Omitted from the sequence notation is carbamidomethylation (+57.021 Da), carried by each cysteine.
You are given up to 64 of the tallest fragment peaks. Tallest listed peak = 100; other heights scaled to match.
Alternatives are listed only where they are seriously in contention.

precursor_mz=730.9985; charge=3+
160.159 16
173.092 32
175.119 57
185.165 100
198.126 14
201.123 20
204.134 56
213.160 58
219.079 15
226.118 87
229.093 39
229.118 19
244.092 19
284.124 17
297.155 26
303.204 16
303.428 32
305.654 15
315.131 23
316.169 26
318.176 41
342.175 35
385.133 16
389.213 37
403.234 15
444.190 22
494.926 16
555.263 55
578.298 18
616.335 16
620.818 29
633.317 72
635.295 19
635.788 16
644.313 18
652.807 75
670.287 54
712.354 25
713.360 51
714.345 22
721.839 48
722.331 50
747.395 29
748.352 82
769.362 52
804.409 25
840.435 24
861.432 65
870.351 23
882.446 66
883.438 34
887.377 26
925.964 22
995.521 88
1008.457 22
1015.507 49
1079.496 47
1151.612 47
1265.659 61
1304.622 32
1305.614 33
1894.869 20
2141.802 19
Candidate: ASENAEADVPQAM[Oxidation]IDTELDR, good, 90%
Calculated monoisotopic mass: 2189.9747 Da | Protein: Trigger factor (tig, A0ABM5LZT8) | Protein positions: 296-315 | Precursor neutral mass: 2189.974 Da
Explained peaks:
y1	175.12
y3	403.23
y5	633.32
y6	748.35
y7	861.43
y8	1008.46
y9	1079.50
y11	1304.62
y11^2+	652.81
y17^3+	635.30
b9	887.38
y9-CH4SO	1015.51
b4-NH3	385.13
b9-NH3	870.35
int PQA	297.16
int ENA	315.13
int PQAM[Oxidation]	444.19

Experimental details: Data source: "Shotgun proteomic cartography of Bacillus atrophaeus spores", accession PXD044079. Sample organism: Bacillus atrophaeus ATCC 9372. Recorded for this sample: strain: ATCC 9372; material: spores; extract: SDS-PAGE single band, trypsin digest. Proteins were proteolysed with trypsin. For these measurements the instrument was Q Exactive HF.